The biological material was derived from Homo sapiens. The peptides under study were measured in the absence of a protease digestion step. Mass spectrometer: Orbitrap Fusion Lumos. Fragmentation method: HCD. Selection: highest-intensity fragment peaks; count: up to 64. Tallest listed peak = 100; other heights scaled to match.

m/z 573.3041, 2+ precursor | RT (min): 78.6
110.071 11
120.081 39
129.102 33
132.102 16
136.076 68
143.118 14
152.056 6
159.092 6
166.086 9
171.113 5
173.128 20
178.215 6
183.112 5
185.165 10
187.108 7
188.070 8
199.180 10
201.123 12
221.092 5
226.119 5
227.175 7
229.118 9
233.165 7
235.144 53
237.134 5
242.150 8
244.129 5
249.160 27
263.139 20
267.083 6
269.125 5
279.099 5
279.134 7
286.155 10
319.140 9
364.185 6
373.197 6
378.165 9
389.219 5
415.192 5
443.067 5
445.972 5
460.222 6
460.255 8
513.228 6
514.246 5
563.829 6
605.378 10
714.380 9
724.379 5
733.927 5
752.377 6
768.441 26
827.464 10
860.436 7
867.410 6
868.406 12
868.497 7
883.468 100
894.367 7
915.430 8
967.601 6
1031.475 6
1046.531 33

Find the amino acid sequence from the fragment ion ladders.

At charge 2+, a precursor m/z of 573.3041 gives a neutral mass of 1144.594 Da.

y ions: C-terminus first, starting mass water plus a proton (19.018):
y1 132.102: +113.084 = L/I
y 605.378: +473.276 = unidentified residues
y 768.441: +163.063 = Y
y 883.468: +115.027 = D
y 1046.531: +163.063 = Y
From the last y ion to the whole peptide (MH+): 99.07 = V

We read the b series from the N-terminus, starting from a proton (1.007):
b2 263.139: +262.132 = a gap that may be V + Y (this step gives no order)
b3 378.165: +115.026 = D
b 915.430: +537.265 = unidentified residues
Whole peptide (MH+, less water) minus the last b ion: 212.16 = a gap that may be L/I + V (this step gives no order)

b 915.430 plus y 605.378 differs from the neutral mass plus two protons by 374.20 = unidentified residues
b 915.430 plus y 132.102 differs from the neutral mass plus two protons by 99.08 = V

Result: VYDY<374.20>VL, incomplete where a mass is shown. L stands for leucine or isoleucine, which have the same mass.

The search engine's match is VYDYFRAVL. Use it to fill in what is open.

Gap 374.20 -> FRA (374.207)
Total: 1144.592 Da calculated, 1144.594 Da from the precursor.

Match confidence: very strong, 99%
Marked peaks:
y1	132.102
y5	605.378
y6	768.441
y7	883.468
y8	1046.531
b2	263.139
b3	378.165
b7	915.430
a2	235.144
AV-28 internal	143.118
AV internal	171.113
YD internal	279.099
Imm-F	120.081
Imm-Y	136.076